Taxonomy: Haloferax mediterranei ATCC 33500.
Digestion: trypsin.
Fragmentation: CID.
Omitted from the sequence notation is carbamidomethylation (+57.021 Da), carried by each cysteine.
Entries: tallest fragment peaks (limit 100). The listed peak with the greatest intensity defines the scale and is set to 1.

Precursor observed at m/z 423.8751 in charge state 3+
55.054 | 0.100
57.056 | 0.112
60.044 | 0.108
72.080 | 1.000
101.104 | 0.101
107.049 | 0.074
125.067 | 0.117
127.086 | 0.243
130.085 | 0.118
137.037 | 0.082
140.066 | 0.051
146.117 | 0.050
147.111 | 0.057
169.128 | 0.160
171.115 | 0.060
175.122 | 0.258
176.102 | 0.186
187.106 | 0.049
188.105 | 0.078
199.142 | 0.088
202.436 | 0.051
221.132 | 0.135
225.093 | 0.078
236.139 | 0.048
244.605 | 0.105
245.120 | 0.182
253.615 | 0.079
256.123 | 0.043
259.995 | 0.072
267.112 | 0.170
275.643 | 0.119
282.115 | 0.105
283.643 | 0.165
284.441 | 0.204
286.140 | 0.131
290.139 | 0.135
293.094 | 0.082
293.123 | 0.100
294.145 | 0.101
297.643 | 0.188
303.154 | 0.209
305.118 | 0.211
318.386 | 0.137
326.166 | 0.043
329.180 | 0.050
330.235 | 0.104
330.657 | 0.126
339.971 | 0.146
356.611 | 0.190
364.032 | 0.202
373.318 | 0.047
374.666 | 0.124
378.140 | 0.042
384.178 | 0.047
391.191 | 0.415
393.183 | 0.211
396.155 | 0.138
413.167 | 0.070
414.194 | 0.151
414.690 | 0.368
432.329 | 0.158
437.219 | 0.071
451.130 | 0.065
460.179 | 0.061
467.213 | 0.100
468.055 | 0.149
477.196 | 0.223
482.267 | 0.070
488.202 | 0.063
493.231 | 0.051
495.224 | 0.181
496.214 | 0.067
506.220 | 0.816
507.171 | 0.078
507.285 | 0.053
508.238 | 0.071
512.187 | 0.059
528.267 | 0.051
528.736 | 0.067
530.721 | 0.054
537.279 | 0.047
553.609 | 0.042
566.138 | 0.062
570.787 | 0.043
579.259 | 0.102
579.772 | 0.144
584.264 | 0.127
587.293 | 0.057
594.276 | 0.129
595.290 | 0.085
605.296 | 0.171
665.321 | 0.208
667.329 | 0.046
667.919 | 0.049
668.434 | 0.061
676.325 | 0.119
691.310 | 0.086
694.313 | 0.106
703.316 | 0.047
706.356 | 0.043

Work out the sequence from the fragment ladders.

The 3+ precursor ion, m/z 423.8751, has neutral mass 1268.603 Da.

y series, C-terminal end first, starting from the mass of water plus a proton (19.018):
y1 175.122: +156.104 = R
y3 391.191: +216.069 = possibly D + T, or E + S (order not shown)
y4 506.220: +115.029 = D
y5 605.296: +99.076 = V
y6 676.325: +71.029 = A
What remains between the final y ion and the whole peptide (MH+)? 593.29 = an unassigned stretch

b series, read from the N-terminus, starting from a proton (1.007):
b2 267.112: +266.105 = possibly E + H (order not shown)
b3 396.155: +129.043 = E
b4 495.224: +99.069 = V
b6 665.321: +170.097 = possibly A + V, or G + L/I (order not shown)

Across the two ladders, b 495.224 to the complement of y 676.325: 99.07 = V

So far the sequence reads <266.105>EVVAVD<216.069>R, with masses in place of the unread parts.

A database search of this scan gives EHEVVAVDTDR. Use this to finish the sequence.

266.105: EH, 266.102 by calculation
216.069: TD, 216.075 by calculation
Total: 1268.600 Da calculated, 1268.603 Da from the precursor.

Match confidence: 0.99
Assigned peaks: y1 = 175.12, y3 = 391.19, y4 = 506.22, y4 2+ = 253.62, y5 = 605.30, y5 2+ = 303.15, y6 = 676.33, y10 2+ = 570.79, b2 = 267.11, b3 = 396.16, b4 = 495.22, b5 2+ = 297.64, b6 = 665.32, y4-H2O = 488.20, y4-H2O 2+ = 244.61, y5-H2O 2+ = 294.15, b3-H2O = 378.14, internal AVD = 286.14, imm(V) = 72.08